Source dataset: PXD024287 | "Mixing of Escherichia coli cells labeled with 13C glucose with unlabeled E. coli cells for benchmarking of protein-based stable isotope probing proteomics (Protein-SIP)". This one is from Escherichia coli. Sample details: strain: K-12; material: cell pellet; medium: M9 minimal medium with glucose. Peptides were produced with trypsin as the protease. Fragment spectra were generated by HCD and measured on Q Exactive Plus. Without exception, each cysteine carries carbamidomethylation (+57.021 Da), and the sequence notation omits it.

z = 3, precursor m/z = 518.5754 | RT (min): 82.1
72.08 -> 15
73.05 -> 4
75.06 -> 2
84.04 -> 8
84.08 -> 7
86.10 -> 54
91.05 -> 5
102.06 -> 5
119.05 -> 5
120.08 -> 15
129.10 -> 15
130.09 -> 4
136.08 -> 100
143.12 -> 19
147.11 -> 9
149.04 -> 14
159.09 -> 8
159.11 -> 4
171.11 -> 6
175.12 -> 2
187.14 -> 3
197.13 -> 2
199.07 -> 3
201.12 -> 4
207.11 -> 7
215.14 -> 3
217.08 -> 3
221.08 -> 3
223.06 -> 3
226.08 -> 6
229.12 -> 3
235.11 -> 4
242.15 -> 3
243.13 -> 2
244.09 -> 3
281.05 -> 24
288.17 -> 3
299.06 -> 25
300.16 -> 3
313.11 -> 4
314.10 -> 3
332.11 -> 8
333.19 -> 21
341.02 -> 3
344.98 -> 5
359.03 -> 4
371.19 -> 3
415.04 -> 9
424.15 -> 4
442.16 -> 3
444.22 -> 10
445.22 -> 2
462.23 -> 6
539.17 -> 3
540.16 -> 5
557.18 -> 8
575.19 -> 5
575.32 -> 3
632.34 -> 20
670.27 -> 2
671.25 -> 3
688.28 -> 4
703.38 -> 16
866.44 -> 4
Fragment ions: 147.11 is y1 +K | 333.19 is y2 +W | 462.23 is y3 +E | 575.32 is y4 +I | 288.17 is y4^2 | 632.34 is y5 +G | 703.38 is y6 +A | 866.44 is y7 +Y | 244.09 is b2 +EN | 575.19 is b5 +SED | 688.28 is b6 +I | 129.10 is y1-H2O | 130.09 is y1-NH3 | 444.22 is y3-H2O | 226.08 is b2-H2O | 313.11 is b3-H2O | 314.10 is b3-NH3 | 442.16 is b4-H2O | 557.18 is b5-H2O | 670.27 is b6-H2O | 671.25 is b6-NH3 | 102.06 is a1 | 143.12 is internal GI-CO | 171.11 is internal GI | 199.07 is internal SE-H2O | 201.12 is internal DI-CO | 207.11 is internal YA-CO | 215.14 is internal IE-CO | 217.08 is internal SE | 229.12 is internal DI | 235.11 is internal YA | 242.15 is internal AGI | 243.13 is internal IE | 300.16 is internal GIE | 332.11 is internal SED | 371.19 is internal AGIE | 84.04 is imm E-H2O | 84.08 is imm K-NH3 | 86.10 is imm L/I | 136.08 is imm Y | 159.09 is imm W
Ranking:
  ENSEDIYAGIEWK	99%
Modifications: none; Chemical formula: C69H100N16O25; Theoretical neutral mass: 1552.7046 Da; Bonds covered: 9 of 12; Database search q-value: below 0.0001; Residues whose order the peaks leave open: E1-N2, S3-D5